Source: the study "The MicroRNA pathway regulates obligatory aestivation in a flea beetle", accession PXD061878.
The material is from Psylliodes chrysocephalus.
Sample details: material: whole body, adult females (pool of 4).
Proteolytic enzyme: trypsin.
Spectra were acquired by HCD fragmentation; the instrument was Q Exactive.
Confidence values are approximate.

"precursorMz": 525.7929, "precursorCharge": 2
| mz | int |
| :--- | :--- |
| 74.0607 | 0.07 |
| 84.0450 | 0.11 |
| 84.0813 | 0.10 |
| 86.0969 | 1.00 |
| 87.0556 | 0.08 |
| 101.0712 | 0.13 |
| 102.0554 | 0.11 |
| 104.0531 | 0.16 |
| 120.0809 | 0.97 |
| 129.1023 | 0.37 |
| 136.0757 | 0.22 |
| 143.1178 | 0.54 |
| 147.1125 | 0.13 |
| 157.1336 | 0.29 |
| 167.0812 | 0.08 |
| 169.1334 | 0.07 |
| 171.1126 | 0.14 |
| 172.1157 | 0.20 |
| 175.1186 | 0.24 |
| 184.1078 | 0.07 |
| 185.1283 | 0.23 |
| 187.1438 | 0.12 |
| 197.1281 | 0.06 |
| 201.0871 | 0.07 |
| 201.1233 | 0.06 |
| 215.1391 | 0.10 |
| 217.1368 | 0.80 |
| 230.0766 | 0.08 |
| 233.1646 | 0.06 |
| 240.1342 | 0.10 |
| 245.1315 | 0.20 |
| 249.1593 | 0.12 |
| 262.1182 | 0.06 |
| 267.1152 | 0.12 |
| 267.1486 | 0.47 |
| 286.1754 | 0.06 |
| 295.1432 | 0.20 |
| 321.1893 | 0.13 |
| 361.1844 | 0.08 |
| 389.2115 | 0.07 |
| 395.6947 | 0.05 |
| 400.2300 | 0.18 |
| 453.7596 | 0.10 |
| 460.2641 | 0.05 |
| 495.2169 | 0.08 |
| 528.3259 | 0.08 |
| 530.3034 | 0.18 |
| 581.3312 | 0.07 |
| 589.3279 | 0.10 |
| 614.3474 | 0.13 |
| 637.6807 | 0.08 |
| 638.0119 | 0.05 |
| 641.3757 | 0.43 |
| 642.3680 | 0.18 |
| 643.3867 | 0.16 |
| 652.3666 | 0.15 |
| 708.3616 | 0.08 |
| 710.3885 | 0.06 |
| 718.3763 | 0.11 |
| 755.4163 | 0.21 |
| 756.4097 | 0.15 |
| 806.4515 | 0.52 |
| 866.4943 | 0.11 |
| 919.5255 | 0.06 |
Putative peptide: MIYIQNLR (prob. 99%)
Mods: none | Molecular formula: C47H79N13O12S | Mass error: +2.0 ppm | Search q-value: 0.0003 | From protein: RNA transcription, translation and transport factor protein (PSYICH_LOCUS14721, A0A9P0D995) | Residues: 207-214 | Stretches of unproven order: Q5-L7
Peak labels: y1 = 175.1186; y4 = 530.3034; y5 = 643.3867; y6 = 806.4515; y7 = 919.5255; b2 = 245.1315; a2 = 217.1368; Q-NH3 immonium = 84.0450; L/I immonium = 86.0969; N immonium = 87.0556; Q immonium = 101.0712; M immonium = 104.0531; Y immonium = 136.0757
Looks chimeric with: IATLAASYLK (2+, m/z 525.81): y1 = 147.1125; b2 = 185.1283; b3 = 286.1754; y5 = 581.3312; y6 = 652.3666; y8 = 866.4943